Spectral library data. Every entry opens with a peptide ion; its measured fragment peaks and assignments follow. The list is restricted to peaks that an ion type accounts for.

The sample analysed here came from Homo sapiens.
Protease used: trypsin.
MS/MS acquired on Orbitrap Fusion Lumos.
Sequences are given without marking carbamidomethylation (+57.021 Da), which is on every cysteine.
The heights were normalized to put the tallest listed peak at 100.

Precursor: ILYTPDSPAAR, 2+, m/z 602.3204
pic 136.0751 / 18.4 (immonium Y)
pic 175.1184 / 6.5 (y1)
pic 199.1799 / 55.4 (a2)
pic 213.0854 / 2.7 (int PD)
pic 227.1749 / 42.1 (b2)
pic 237.1227 / 11.8 (int YT-28)
pic 249.1591 / 3.0 (int LY-28)
pic 265.1178 / 15.2 (int YT)
pic 277.1542 / 3.5 (int LY)
pic 357.1820 / 26.2 (y7^2)
pic 360.1917 / 4.2 (int LYT-18)
pic 378.2031 / 4.0 (int LYT)
pic 390.2381 / 9.1 (b3)
pic 398.7003 / 3.4 (y8-18^2)
pic 407.7061 / 4.9 (y8^2)
pic 414.2457 / 5.1 (y4)
pic 473.2782 / 2.6 (b4-18)
pic 480.2325 / 10.1 (y9-18^2)
pic 491.2853 / 4.6 (b4)
pic 501.2768 / 37.9 (y5)
pic 536.7751 / 2.7 (y10-18^2)
pic 616.3035 / 7.9 (y6)
pic 696.3321 / 2.7 (y7-17)
pic 713.3560 / 100.0 (y7)
pic 814.4026 / 36.3 (y8)
pic 959.4504 / 6.2 (y9-18)
pic 977.4641 / 70.4 (y9)
pic 1090.5499 / 8.2 (y10)
P(correct): 99%

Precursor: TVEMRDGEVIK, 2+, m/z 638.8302
pic 129.1015 / 46.5 (y1-18)
pic 130.0854 / 39.4 (y1-17)
pic 147.1120 / 67.7 (y1)
pic 173.1277 / 46.1 (a2)
pic 201.1230 / 16.3 (b2)
pic 229.1197 / 3.8 (int VE)
pic 242.1858 / 5.5 (y2-18)
pic 260.1966 / 35.4 (y2)
pic 330.1675 / 4.4 (b3)
pic 359.2650 / 7.7 (y3)
pic 459.7067 / 6.8 (b8^2)
pic 474.2514 / 13.5 (y8^2)
pic 500.7188 / 4.4 (b9-17^2)
pic 538.7743 / 5.5 (y9^2)
pic 545.3307 / 13.7 (y5)
pic 617.3079 / 13.6 (b5)
pic 629.8212 / 9.9 (precursor-18^2)
pic 660.3602 / 6.9 (y6)
pic 732.3336 / 36.4 (b6)
pic 789.3601 / 6.2 (b7)
pic 918.3962 / 80.1 (b8)
pic 989.4720 / 24.9 (a9)
pic 1017.4639 / 100.0 (b9)
pic 1059.5146 / 5.6 (y9-17)
pic 1076.5378 / 23.0 (y9)
pic 1102.5514 / 42.1 (a10)
pic 1130.5454 / 47.9 (b10)
P(correct): 99%